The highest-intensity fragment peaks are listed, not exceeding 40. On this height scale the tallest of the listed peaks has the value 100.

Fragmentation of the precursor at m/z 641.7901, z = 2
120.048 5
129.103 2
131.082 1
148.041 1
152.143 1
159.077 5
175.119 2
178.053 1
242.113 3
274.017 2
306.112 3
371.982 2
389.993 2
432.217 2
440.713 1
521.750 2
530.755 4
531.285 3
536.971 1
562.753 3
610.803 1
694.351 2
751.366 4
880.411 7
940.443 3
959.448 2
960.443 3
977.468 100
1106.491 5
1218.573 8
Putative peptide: SAM(ox)PEGYVQER
ID confidence: near certain, 99%
PTMs: oxidation on M3
Elemental formula: C53H83N15O20S
Calculated mass: 1281.5660 Da
Bond coverage: 8 of 10
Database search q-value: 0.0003
Species: Aequorea victoria
Measured neutral mass: 1281.566 Da
Interpreted peaks:
120.048 5 ?
129.103 2 ?
131.082 1 a2
148.041 1 ?
152.143 1 ?
159.077 5 b2
175.119 2 y1
178.053 1 ?
242.113 3 b3-CH4SO
274.017 2 ?
306.112 3 b3
371.982 2 ?
389.993 2 ?
432.217 2 y3
440.713 1 y7++
521.750 2 ?
530.755 4 y9-CH4SO++
531.285 3 y4
536.971 1 ?
562.753 3 y9++
610.803 1 ?
694.351 2 y5
751.366 4 y6
880.411 7 y7
940.443 3 ?
959.448 2 y8-H2O
960.443 3 y8-NH3
977.468 100 y8
1106.491 5 y9-H2O
1218.573 8 ?

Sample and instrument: Species sampled: Flavobacterium johnsoniae. Conditions of this sample: strain: CJ1827 (streptomycin-resistant derivative of ATCC 17061); material: cell lysate; medium: Casitone Yeast Extract (CYE); extract: anti-GFP co-immunoprecipitation after DSSO cross-linking. Protease for the digest: trypsin. Spectrometer: Q Exactive Plus. Fragment m/z values are singly charged equivalents where a charge could be assigned, and as recorded otherwise.